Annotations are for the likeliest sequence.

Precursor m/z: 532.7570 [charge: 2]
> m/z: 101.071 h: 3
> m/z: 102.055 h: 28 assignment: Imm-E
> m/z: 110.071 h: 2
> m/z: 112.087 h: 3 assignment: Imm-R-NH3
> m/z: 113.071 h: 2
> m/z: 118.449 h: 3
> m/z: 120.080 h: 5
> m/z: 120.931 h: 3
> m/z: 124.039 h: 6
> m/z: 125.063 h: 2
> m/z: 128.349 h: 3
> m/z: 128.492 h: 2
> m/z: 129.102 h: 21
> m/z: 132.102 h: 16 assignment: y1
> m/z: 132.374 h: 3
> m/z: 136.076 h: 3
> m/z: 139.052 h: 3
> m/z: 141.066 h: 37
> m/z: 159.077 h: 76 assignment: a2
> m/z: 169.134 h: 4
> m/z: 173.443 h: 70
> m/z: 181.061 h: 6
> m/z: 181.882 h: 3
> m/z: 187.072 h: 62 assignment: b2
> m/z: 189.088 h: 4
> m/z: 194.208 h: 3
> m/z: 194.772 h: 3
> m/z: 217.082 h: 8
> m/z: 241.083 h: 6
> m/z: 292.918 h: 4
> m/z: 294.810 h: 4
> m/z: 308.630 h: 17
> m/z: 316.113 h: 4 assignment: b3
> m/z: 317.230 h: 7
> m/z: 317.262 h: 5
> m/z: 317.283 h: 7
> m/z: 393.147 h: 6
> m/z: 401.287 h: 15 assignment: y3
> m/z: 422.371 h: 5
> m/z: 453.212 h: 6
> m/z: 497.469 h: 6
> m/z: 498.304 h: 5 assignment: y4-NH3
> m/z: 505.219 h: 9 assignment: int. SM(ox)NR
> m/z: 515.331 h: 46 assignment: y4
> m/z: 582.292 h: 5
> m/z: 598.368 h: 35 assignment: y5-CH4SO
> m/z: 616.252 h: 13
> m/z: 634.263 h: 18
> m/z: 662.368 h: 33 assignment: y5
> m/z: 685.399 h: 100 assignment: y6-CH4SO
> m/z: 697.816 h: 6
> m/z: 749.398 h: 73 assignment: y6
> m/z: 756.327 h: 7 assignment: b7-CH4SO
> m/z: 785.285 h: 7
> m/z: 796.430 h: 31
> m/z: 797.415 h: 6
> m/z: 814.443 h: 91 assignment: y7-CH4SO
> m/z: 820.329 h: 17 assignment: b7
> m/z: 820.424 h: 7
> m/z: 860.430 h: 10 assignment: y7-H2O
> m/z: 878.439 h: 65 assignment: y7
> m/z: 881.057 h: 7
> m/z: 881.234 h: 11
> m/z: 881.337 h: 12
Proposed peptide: GEESM(ox)NRLI [99%]
Modified residues: oxidation on M5
Molecular formula: C42H73N13O17S
Theoretical neutral mass: 1063.4968 Da
From protein: EEF1A lysine methyltransferase 2 (EEF1AKMT2, Q5JPI9)
Residues: 61-69
Species: Homo sapiens
Neutral mass: 1063.499 Da
Stretches of unproven order: G1-E2

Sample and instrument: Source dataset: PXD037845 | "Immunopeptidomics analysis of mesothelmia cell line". Biological source: Homo sapiens. The peptides were measured without protease digestion. Tandem mass spectra were obtained on Orbitrap Fusion.